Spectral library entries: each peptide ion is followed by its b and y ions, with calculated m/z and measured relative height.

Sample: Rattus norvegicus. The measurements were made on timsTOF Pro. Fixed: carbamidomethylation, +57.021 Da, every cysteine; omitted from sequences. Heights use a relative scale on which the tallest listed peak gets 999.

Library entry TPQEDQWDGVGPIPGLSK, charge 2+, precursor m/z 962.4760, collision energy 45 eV
327.166 306 b3
404.250 741 y4
456.209 578 b4
501.303 999 y5
571.236 68 b5
614.387 489 y6
699.294 537 b6
768.461 530 y8
885.374 360 b7
924.551 387 y10
1000.401 163 b8
1039.578 68 y11
1057.422 258 b9
1156.491 313 b10
1225.658 374 y12
1423.649 217 b13

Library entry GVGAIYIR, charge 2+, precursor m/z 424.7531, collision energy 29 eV
214.119 135 b3
285.156 195 b4
451.266 109 y3
564.350 151 y4
635.388 83 y5
674.387 92 b7
692.409 999 y6

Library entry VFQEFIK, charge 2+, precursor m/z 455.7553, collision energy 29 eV
247.144 314 b2
260.197 287 y2
375.203 433 b3
407.265 354 y3
536.308 393 y4
664.366 933 y5
811.435 999 y6

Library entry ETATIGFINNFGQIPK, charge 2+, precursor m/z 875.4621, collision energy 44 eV
244.166 999 y2
403.182 452 b4
485.308 226 y4
516.266 226 b5
542.330 582 y5
573.288 235 b6
689.398 417 y6
720.356 382 b7
803.441 495 y7
917.484 695 y8
1030.568 513 y9
1177.636 573 y10
1234.658 78 y11
1347.742 678 y12

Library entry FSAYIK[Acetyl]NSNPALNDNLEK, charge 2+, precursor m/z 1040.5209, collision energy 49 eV
235.108 205 b2
276.155 371 y2
306.145 140 b3
389.239 296 y3
469.208 491 b4
503.282 146 y4
582.292 390 b5
618.309 371 y5
732.352 348 y6
752.398 322 b6
845.436 488 y7
866.441 29 b7
916.473 166 y8
953.473 176 b8
1013.526 999 y9
1067.516 172 b9
1127.569 192 y10
1164.568 189 b10
1214.601 211 y11
1235.605 199 b11
1328.644 211 y12
1348.690 39 b12
1498.750 91 y13
1611.834 208 y14

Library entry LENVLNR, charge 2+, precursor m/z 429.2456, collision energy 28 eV
243.134 377 b2
289.162 124 y2
357.177 283 b3
402.246 168 y3
501.314 330 y4
615.357 999 y5
744.400 345 y6